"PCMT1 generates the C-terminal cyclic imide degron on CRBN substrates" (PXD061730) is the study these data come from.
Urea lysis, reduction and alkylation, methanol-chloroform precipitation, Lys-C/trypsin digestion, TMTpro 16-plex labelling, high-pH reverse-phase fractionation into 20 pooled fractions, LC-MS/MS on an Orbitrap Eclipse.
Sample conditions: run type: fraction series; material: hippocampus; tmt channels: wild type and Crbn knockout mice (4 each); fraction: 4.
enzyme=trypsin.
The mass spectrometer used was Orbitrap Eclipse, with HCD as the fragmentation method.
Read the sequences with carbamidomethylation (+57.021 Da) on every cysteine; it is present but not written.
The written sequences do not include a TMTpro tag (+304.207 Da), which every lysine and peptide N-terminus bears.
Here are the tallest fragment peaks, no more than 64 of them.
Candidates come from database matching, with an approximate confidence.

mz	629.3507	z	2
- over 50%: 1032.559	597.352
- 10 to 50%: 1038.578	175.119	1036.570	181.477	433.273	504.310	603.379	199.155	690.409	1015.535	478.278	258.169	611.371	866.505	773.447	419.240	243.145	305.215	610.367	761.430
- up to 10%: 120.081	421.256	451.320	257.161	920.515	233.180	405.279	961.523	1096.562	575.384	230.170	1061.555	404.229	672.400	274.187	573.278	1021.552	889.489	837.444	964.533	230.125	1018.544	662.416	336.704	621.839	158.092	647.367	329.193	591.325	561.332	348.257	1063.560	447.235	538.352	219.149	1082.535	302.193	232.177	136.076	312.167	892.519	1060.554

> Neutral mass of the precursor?
The expression (m/z − 1.00728) × 2 evaluates to 1256.687 Da.

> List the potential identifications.
QAVSM[+15.9949]FVR
Confidence: confident, 99%

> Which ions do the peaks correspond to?
immonium F	120.081
y(1)-NH3	158.092
y(1)	175.119
y(2)-NH3	257.161
y(2)	274.187
cleaved tag	305.215
y(3)-NH3	404.229
a(1)	405.279
y(3)	421.256
b(1)	433.273
b(2)	504.310
a(3)	575.384
y(5)-CH4SO	591.325
precursor-CH4SO²⁺	597.352
b(3)	603.379
a(4)	662.416
b(4)-H2O	672.400
b(4)	690.409
y(7)-CH4SO	761.430
b(5)-CH4SO	773.447
b(5)	837.444
b(6)-CH4SO	920.515

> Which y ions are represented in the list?
y1, y2 and y3.